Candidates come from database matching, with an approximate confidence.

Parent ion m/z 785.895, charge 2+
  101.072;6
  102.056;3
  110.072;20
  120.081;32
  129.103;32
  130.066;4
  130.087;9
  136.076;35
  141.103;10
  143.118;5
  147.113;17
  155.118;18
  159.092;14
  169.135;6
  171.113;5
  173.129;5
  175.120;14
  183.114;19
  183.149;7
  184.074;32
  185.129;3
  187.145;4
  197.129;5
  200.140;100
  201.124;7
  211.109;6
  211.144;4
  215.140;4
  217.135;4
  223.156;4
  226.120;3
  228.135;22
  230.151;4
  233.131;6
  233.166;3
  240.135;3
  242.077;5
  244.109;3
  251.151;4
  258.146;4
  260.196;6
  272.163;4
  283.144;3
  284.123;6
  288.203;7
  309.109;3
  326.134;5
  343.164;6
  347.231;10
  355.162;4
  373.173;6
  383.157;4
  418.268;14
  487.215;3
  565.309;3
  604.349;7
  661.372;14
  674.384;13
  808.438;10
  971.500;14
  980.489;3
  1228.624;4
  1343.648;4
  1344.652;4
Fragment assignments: 120.081 (imm. F) | 129.103 (y1-H2O) | 130.087 (y1-NH3) | 136.076 (imm. Y) | 143.118 (internal GI-CO) | 147.113 (y1) | 159.092 (imm. W) | 171.113 (internal GI) | 173.129 (internal SL-CO) | 183.114 (internal SL-H2O) | 200.140 (a2) | 201.124 (internal SL) | 211.109 (b2-NH3) | 228.135 (b2) | 240.135 (internal SGI-H2O) | 244.109 (internal GW) | 258.146 (internal SGI) | 260.196 (y2) | 272.163 (internal ASL) | 326.134 (b3-NH3) | 343.164 (b3) | 347.231 (y3) | 373.173 (internal IDSG) | 418.268 (y4) | 487.215 (b5) | 604.349 (y5) | 661.372 (y6) | 808.438 (y7) | 971.500 (y8) | 1228.624 (y11) | 1343.648 (y12) | 1344.652 (y12 13C)
Peptide: NIDSGIYFGWASLK
Estimated confidence: 99%
Mods: none
Cleavages seen: 11 of 13
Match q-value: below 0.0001
From protein: Riboflavin kinase (fmn1, Q6M923)
Residues: 60-73
Organism: Neurospora crassa
Order not fixed by the main ion series: N1-I2, S4-G5

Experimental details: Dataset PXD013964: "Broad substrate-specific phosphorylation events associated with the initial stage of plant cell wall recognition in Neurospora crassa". The sample material stems from Neurospora crassa. Conditions of this sample: strain: FGSC 2489; genotype: wild type; medium: Vogel's salts, pre-grown on 2% sucrose; treatment: D-xylose; dose: 2 mM; time: 2 minute. Protein cleavage by trypsin. Acquired on Q Exactive.